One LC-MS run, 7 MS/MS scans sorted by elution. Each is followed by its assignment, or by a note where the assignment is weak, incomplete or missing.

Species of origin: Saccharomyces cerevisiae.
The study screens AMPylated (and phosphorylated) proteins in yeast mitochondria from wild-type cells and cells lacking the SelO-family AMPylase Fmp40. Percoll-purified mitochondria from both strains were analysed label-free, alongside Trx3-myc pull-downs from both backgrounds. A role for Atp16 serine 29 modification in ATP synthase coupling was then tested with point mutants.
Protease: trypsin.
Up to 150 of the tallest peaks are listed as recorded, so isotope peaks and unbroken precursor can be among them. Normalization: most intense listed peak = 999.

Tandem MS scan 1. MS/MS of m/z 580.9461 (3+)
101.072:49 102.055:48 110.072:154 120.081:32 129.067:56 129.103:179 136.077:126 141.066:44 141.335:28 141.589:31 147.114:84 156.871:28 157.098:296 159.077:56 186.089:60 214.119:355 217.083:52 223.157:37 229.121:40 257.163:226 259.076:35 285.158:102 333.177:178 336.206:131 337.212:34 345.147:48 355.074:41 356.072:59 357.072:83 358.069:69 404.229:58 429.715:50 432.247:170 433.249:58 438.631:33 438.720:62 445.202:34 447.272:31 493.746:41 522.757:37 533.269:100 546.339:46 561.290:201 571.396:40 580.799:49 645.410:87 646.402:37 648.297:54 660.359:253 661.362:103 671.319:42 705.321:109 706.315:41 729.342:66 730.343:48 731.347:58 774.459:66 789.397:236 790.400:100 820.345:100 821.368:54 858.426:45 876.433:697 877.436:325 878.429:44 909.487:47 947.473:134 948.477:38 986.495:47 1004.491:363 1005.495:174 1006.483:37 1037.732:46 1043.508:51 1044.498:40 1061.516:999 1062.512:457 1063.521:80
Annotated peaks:
y3 +QTR	404.229
y4 +E	533.269
y5 +D	648.297
y6 +G	705.321
y7 +D	820.345
y14(2+)	821.368
b3 +VVH	336.206
b5 +PI	546.339
b6 +V	645.410
b7 +E	774.459
imm. Q	101.072
imm. E	102.055
imm. H	110.072
b3 13C	337.212
Putative peptide: VVHPIVEM[Oxidation]DGDEQTR (90%)

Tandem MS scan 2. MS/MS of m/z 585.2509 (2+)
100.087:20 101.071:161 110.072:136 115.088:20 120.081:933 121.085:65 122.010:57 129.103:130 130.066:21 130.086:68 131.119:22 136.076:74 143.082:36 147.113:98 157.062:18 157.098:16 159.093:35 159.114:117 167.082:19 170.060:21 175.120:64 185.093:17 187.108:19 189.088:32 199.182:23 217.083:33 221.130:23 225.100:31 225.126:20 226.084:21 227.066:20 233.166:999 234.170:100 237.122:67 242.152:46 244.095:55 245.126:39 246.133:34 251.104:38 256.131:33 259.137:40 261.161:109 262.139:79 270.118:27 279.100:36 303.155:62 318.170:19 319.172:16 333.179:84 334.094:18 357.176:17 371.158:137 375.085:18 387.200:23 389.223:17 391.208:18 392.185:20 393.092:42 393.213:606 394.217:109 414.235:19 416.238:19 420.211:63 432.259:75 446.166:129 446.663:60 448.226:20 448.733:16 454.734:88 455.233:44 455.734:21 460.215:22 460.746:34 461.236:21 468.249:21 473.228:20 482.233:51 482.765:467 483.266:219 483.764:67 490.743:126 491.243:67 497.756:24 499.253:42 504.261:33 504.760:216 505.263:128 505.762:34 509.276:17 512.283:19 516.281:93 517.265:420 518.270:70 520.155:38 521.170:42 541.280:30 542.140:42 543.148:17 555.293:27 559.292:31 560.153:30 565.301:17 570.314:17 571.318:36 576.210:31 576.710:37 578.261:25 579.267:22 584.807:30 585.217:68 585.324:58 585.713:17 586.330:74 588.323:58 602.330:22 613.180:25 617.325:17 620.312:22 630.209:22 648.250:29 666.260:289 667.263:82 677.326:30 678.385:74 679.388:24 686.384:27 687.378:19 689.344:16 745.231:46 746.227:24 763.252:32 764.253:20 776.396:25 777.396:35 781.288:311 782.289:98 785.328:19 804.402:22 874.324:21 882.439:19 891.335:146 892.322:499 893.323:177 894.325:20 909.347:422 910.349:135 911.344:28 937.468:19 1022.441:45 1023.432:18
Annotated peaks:
y1 +K	147.113
y2 +D	262.139
y3 +A	333.179
y4 +S	420.211
y5 +P	517.265
y5(2+)	259.137
y6 +C[Methylthio]	666.260
y7 +D	781.288
y8 +Q	909.347
y9 +I	1022.441
b2 +FI	261.161
b3 +Q	389.223
y1-18	129.103
y1-17	130.086
y5-18	499.253
y6-18	648.250
y8-17	892.322
y8-18(2+)	446.166
b8-17	891.335
a2	233.166
internal-PS-28	157.098
internal-PS-18	167.082
internal-PS	185.093
internal-IQ	242.152
internal-QD	244.095
internal-PSA	256.131
internal-C[Methylthio]PS	334.094
internal-PSAD	371.158
internal-QDC[Methylthio]	393.092
imm. Q	101.071
imm. F	120.081
imm. F 13C	121.085
a2 13C	234.170
y5 13C	518.270
y6 13C	667.263
y7 13C	782.289
y8-17 13C	893.323
y8-17 13C2	894.325
y8 13C	910.349
y8 13C2	911.344
Putative peptide: FIQDC[Methylthio]PSADK (99%)

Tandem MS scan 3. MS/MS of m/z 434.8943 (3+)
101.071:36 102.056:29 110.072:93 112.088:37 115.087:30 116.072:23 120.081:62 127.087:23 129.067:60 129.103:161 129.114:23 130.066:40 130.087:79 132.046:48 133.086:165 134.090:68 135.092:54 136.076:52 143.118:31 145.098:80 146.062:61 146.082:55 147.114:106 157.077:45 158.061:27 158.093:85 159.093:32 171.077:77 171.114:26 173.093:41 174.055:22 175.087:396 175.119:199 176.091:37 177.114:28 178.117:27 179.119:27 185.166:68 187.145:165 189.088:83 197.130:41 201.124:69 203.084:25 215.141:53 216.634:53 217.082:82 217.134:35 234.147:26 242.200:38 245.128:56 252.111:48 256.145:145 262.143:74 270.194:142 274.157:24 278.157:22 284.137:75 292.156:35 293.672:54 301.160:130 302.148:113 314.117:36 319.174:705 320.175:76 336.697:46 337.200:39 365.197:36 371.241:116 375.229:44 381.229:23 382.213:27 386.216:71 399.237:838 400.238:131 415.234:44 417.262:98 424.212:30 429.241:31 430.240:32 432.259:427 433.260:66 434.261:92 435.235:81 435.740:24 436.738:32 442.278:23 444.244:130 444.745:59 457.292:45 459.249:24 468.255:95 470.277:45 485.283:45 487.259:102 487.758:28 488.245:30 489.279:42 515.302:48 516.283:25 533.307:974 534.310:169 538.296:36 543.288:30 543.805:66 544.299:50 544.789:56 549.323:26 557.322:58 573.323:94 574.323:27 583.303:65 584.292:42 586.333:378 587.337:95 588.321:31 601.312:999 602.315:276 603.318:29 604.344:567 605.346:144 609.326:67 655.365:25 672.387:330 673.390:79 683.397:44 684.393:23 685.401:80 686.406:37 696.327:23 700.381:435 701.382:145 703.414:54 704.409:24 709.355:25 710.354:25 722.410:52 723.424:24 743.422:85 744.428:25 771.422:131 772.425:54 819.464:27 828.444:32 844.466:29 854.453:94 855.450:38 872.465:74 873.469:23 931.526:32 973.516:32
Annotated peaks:
y1 +K	147.114
y2 +D	262.143
y3 +L	375.229
y4 +Y	538.296
y5 +A	609.326
y6 +L	722.410
y7(2+) +H	430.240
y9 +GG	973.516
y9(2+)	487.259
y10(2+) +L	543.805
y11(2+) +D	601.312
b2 +TD	217.082
y1-18	129.103
y1-17	130.087
a2	189.088
imm. H	110.072
imm. Y	136.076
y9(2+) 13C	487.758
Putative peptide: TDLGGHLAYLDK (99%)

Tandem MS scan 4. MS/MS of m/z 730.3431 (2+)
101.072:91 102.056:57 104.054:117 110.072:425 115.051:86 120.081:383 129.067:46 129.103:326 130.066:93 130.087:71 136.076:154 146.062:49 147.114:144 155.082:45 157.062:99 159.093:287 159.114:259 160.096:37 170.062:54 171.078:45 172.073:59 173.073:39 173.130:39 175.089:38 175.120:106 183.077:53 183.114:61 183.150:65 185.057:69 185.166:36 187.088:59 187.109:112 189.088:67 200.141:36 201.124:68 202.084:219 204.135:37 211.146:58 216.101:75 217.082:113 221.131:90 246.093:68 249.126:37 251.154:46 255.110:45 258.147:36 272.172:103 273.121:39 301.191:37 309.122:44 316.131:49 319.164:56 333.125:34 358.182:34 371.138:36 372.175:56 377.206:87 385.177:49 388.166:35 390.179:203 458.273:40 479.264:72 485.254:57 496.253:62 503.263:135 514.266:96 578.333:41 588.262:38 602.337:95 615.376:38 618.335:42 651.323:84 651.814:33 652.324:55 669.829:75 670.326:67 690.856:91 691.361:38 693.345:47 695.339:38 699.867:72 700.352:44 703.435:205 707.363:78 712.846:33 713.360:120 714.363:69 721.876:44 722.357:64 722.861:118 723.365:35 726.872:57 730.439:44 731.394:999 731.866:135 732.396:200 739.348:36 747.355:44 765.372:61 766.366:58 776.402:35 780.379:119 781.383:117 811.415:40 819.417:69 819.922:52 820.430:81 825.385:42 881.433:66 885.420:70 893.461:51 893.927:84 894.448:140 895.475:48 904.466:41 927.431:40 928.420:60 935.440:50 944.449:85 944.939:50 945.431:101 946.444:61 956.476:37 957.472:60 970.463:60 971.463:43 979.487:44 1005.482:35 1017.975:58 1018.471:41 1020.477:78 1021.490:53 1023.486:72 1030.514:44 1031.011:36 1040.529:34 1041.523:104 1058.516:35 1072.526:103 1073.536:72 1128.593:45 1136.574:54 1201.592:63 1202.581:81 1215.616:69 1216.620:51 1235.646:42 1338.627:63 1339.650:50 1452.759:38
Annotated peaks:
y1 +K	147.114
y3 +GD	319.164
y7	693.345
y8 +S	780.379
y9 +L	893.461
y10 +F	1040.529
b2 +MN	246.093
b3 +S	333.125
y1-18	129.103
y1-17	130.087
imm. M	104.054
imm. F	120.081
y8 13C	781.383
Putative peptide: MNSSFLSSSSIGDK (90%)

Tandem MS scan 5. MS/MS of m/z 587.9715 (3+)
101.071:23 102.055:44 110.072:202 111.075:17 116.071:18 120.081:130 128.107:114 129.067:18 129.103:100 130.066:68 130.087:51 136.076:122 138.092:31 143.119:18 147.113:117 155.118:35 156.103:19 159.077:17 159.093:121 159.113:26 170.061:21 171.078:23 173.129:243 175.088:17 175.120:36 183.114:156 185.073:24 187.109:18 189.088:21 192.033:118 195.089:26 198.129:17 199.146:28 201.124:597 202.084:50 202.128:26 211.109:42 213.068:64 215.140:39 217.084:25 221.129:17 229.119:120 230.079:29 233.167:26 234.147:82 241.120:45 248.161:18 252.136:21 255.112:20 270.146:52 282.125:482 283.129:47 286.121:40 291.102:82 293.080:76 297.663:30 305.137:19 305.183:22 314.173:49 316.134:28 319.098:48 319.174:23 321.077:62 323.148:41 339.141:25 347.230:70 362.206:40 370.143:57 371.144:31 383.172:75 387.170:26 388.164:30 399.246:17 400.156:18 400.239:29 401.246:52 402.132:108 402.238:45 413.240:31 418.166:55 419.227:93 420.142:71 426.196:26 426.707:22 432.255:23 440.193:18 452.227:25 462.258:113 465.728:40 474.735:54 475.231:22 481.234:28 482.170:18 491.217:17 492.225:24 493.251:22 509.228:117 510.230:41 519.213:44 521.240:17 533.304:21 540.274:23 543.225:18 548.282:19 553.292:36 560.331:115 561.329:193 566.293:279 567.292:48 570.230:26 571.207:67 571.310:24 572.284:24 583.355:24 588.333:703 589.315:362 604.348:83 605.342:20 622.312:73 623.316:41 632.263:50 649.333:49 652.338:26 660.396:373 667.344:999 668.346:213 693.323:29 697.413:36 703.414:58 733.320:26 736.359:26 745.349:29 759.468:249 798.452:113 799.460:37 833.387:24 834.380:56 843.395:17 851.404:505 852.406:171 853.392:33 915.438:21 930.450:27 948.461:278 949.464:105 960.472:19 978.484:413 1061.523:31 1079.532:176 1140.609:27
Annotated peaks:
y1 +K	147.113
y5	583.355
y7 +TN	798.452
y10 +NDL	1140.609
b2 +HG	195.089
b3 +Q	323.148
b4 +W	509.228
b5 +L	622.312
b6 +N	736.359
b7(2+) +D	426.196
y1-18	129.103
y1-17	130.087
b3-18	305.137
b4-18	491.217
b12-18(2+)	693.323
a4	481.234
imm. Q	101.071
imm. H	110.072
imm. W	159.093
imm. H 13C	111.075
b4 13C	510.230
b5 13C	623.316
y7 13C	799.460
Putative peptide: HGQWLNDLTNSHLVK (90%)

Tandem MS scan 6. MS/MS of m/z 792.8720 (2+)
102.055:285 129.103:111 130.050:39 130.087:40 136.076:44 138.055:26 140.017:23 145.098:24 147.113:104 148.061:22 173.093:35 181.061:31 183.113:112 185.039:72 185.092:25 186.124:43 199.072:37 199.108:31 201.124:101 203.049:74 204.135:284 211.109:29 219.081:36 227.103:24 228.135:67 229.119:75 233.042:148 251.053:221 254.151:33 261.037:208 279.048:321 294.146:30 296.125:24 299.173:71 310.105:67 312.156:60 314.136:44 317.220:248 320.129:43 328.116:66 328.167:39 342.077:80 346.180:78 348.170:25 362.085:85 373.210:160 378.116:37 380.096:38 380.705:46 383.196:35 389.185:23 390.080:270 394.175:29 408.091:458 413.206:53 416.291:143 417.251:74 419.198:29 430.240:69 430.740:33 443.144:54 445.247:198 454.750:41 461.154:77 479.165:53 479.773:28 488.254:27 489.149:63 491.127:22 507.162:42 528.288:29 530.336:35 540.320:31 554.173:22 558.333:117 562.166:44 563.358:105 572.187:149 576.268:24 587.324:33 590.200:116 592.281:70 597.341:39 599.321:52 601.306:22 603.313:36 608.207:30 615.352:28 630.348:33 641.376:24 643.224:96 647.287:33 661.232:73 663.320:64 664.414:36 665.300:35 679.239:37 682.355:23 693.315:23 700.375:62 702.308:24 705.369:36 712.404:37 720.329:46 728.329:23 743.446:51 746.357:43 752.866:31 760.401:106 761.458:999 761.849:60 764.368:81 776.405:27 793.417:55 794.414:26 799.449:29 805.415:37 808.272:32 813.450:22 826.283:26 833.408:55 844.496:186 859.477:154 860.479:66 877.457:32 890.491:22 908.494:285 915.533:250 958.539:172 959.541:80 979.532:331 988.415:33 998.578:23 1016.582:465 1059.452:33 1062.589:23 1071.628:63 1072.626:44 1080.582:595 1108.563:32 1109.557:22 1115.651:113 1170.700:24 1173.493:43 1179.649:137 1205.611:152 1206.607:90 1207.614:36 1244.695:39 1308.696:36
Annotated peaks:
y1 +K	147.113
y6	728.329
y8 +EM	988.415
y9 +A	1059.452
y10 +N	1173.493
b2 +LN	228.135
b3 +A	299.173
b6 +LNA	597.341
y1-18	129.103
y1-17	130.087
b2-17	211.109
imm. E	102.055
Putative peptide: LNALNAEMSESMFK (90%)
Further peaks fit a co-eluting peptide: EC[Methylthio]EVTAM[Oxidation]PTFVLGK/2 at m/z 793.87, with y2 204.135, b2 279.048, y3 317.220, b3 408.091, y4 416.291, b4 507.162, y5 563.358, b5 608.207, y7 761.458, b7 826.283, y8 908.494, y9 979.532, y10 1080.582, y11 1179.649, y12 1308.696

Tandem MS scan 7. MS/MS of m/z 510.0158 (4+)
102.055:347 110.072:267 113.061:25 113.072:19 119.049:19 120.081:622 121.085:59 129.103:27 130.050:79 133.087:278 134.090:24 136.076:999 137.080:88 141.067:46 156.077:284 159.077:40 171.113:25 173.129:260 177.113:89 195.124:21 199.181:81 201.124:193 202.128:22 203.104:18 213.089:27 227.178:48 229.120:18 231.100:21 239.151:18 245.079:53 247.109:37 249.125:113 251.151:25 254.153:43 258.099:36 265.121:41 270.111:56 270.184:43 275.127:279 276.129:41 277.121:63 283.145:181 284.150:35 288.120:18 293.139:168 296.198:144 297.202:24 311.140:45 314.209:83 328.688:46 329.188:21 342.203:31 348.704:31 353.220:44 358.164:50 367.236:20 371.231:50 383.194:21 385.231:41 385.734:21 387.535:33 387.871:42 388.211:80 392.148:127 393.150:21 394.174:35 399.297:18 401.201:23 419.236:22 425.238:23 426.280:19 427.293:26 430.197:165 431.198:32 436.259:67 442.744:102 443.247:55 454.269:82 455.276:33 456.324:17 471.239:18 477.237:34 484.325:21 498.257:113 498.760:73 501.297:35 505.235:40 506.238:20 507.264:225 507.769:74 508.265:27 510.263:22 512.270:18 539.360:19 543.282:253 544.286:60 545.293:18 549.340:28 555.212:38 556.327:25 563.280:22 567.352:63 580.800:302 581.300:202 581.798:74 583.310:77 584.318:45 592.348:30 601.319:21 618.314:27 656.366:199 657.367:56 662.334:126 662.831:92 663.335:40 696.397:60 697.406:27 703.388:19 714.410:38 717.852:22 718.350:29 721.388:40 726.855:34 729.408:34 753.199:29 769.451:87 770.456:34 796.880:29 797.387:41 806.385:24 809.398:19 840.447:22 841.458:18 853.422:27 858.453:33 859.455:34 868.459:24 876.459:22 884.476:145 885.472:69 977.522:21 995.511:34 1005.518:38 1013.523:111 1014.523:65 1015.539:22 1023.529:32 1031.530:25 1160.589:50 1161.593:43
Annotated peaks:
y6	656.366
y6(2+)	328.688
y9 +IDE	1013.523
y9(2+)	507.264
b2 +TV	201.124
b3 +I	314.209
y9-18	995.511
y9-18(2+)	498.257
y16-18(2+)	853.422
b3-18	296.198
a2	173.129
imm. E	102.055
b2 13C	202.128
b3-18 13C	297.202
y6(2+) 13C	329.188
y9-18(2+) 13C	498.760
y9(2+) 13C	507.769
y6 13C	657.367
y9 13C	1014.523
Putative peptide: TVISPDPNLSIDEVAVPDR (60%); another sequence or form (40%)